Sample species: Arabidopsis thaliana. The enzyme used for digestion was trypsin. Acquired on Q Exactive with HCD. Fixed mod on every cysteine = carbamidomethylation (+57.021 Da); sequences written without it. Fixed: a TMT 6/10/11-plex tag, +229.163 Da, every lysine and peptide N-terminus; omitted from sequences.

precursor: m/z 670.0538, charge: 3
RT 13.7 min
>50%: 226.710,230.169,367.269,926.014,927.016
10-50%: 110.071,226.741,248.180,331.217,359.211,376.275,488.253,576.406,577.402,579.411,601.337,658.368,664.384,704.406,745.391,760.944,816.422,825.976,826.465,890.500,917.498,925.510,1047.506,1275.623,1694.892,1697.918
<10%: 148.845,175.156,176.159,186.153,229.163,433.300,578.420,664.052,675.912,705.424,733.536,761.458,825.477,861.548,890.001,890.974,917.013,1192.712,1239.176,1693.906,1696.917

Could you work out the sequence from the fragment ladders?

The 3+ precursor ion, m/z 670.0538, has neutral mass 2007.140 Da.

Take a proton (1.007) as the start and read the b series from the N-terminus:
b1 359.211: +358.204 = E with the terminal +229.16
b2 488.253: +129.042 = E
b3 601.337: +113.084 = L/I
b4 658.368: +57.031 = G
b5 745.391: +87.023 = S
b6 816.422: +71.031 = A
b(n) 1047.506: +231.084 = possibly A + C(+57.02) (order not shown)
b(n) 1275.623: +228.117 = possibly D + L/I, or E + V (order not shown)
MH+ - H2O - last b ion: 714.51 = maybe K(+229.16) + K(+229.16)

Partial sequence: EELGSA(231.084 Da)(228.117 Da)(714.51 Da). I and L are not distinguished.

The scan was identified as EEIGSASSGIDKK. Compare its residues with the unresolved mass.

231.084 = SSG (calculated 231.086)
228.117 = ID (calculated 228.111)
714.51 = K(+229.16)K(+229.16) (calculated 714.516)
Peptide mass: 2007.146 Da (calculated).

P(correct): 99%
Ions assigned: 230.169 cleaved tag, 331.217 a1, 359.211 b1, 367.269 y2++, 376.275 y1, 488.253 b2, 601.337 b3, 658.368 b4, 664.052 p-H2O+++, 664.384 p-NH3+++, 675.912 y9++, 704.406 y10++, 733.536 y2, 745.391 b5, 760.944 y11++, 761.458 y11++ 13C, 816.422 b6, 825.477 y12++, 825.976 y12++ 13C, 826.465 y12++ 13C2, 1047.506 b9, 1192.712 y7, 1275.623 b11